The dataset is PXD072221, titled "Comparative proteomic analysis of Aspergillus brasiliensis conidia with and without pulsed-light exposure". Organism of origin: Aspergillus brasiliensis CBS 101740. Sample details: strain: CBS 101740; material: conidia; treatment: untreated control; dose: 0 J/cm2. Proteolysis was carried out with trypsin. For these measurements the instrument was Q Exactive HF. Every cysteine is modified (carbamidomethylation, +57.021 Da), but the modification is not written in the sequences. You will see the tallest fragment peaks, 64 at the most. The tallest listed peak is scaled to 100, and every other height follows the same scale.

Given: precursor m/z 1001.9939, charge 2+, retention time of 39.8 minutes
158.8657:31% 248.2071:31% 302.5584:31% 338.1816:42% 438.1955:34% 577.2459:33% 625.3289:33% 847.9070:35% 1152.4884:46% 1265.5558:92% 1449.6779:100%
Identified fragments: 1152.49 [y10+], 1265.56 [y11+ +I], 1449.68 [y13+ +AI], 625.33 [b6+], 438.20 [b4-NH3+]
ID: NPDKVAIIYEADEPSEGR
Chance of being right: 60%
Close rivals: anything else (prob. 40%)
Neutral mass: 2001.973 Da